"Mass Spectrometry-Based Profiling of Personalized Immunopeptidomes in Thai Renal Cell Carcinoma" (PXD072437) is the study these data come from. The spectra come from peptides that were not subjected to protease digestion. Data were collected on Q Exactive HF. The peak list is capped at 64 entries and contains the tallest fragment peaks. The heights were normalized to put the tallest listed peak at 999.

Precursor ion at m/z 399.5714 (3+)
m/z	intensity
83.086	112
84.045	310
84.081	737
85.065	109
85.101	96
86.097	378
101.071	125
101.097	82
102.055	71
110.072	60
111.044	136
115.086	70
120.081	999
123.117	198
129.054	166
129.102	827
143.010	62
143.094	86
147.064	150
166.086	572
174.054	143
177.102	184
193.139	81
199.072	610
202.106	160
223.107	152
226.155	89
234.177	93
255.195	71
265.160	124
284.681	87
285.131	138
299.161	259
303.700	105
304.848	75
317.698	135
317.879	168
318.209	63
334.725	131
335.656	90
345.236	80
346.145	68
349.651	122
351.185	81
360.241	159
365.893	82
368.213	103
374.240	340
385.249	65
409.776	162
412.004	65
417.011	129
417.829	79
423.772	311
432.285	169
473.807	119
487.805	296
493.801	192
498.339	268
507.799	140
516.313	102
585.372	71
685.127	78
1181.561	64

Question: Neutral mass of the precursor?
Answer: 1195.692 Da, found by subtracting 1.00728 from the m/z and multiplying the difference by 3.

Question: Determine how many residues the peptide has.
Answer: 10 residues in total.

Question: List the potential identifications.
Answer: RRHALIVQGF
Confidence: 0.99

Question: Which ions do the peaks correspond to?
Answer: 84.05 [imm(Q-NH3)], 86.10 [imm(L/I)], 101.07 [imm(Q)], 110.07 [imm(H)], 120.08 [imm(F)], 166.09 [y1], 223.11 [y2], 317.70 [b5 2+], 374.24 [b6 2+], 423.77 [b7 2+], 487.81 [b8 2+], 507.80 [b9-NH3 2+], 516.31 [b9 2+]

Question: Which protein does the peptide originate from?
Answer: General transcription factor 3C polypeptide 3 (GTF3C3, Q9Y5Q9), residues 788 to 797.

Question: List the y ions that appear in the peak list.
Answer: y1 and y2.